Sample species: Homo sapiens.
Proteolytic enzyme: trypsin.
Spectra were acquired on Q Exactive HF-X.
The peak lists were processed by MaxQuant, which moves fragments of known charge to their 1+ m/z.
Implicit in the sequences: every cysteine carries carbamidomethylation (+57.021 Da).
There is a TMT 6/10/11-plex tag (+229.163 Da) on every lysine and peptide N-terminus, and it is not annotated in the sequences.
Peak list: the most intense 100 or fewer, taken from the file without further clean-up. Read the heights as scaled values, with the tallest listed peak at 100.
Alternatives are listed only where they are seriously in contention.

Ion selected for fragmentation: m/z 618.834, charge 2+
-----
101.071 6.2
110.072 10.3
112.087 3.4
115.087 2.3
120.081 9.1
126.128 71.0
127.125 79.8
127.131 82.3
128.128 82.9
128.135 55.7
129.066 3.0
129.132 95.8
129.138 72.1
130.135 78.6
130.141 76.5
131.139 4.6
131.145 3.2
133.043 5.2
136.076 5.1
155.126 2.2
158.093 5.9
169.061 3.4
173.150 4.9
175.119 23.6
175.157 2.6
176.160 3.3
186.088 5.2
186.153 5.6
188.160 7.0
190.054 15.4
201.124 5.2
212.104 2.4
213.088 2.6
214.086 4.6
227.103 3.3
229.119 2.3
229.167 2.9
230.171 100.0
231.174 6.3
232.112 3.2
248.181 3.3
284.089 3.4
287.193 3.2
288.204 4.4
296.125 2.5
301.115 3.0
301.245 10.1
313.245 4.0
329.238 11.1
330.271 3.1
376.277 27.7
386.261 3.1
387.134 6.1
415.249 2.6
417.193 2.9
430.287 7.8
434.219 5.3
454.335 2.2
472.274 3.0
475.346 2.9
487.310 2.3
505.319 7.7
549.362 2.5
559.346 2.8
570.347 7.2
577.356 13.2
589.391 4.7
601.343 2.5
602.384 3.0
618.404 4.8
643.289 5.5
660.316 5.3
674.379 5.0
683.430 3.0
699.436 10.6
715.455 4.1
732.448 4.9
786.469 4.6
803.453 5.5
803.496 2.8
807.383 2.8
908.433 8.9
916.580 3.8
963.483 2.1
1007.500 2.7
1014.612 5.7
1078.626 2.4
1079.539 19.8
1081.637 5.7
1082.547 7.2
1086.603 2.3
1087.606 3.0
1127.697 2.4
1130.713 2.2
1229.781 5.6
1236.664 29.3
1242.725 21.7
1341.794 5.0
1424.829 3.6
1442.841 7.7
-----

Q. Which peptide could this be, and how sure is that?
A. VTFPECVR (99%)

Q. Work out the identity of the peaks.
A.
112.087 Imm-R-NH3
120.081 Imm-F
126.128 reporter
127.125 reporter
127.131 reporter
128.128 reporter
128.135 reporter
129.132 reporter
129.138 reporter
130.135 reporter
130.141 reporter
131.139 reporter
131.145 reporter
133.043 Imm-C(cam)
158.093 y1-NH3
175.119 y1
230.171 intact tag
231.174 intact tag M+1
301.245 a1
329.238 b1
417.193 y3-NH3
430.287 b2
434.219 y3
549.362 a3
559.346 b3-H2O
577.356 b3
643.289 y5-NH3
660.316 y5
803.453 b5
807.383 y6
908.433 y7
963.483 b6
1236.664 p

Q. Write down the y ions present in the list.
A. y1, y3, y5, y6 and y7.

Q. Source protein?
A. E3 ubiquitin-protein ligase MYCBP2 (MYCBP2, O75592), residues 2039 to 2046.

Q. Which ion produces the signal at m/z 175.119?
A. The ion observed at m/z 175.119 is y1. It represents the last residue (R), charge 1+.